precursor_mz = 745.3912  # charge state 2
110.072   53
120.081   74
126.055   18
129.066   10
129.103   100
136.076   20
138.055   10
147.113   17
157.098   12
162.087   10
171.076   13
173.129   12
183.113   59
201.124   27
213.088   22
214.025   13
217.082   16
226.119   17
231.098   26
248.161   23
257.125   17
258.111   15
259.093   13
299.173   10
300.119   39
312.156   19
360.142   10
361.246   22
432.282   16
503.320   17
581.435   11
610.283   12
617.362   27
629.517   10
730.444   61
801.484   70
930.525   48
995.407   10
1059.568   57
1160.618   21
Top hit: LSETEEALNAALTK (0.99)
Precursor mass error: +0.5 ppm
Intensity explained: 67%
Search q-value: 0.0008
Precursor neutral mass: 1488.768 Da
Order not fixed by the main ion series: L1-S2
Interpreted peaks:
m/z 147.113: y1+
m/z 248.161: y2+
m/z 361.246: y3+
m/z 432.282: y4+
m/z 503.320: y5+
m/z 617.362: y6+
m/z 730.444: y7+
m/z 801.484: y8+
m/z 930.525: y9+
m/z 1059.568: y10+
m/z 1160.618: y11+
m/z 201.124: b2+
m/z 129.103: y1-H2O+
m/z 183.113: b2-H2O+
m/z 312.156: b3-H2O+
m/z 173.129: a2+
m/z 213.088: int(ET-H2O)
m/z 217.082: int(SE)
m/z 231.098: int(ET)
m/z 257.125: int(NAA)
m/z 259.093: int(EE)
m/z 299.173: int(ALN)
m/z 360.142: int(ETE)

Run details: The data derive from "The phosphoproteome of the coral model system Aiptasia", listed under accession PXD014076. The biological source of the sample is Exaiptasia diaphana. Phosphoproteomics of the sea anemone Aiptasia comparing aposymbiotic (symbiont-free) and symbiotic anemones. Sample details: material: whole anemones; extract: TiO2 phosphopeptide enrichment after high pH fractionation. Digestion enzyme: trypsin. The peak lists were processed by MaxQuant, which moves fragments of known charge to their 1+ m/z.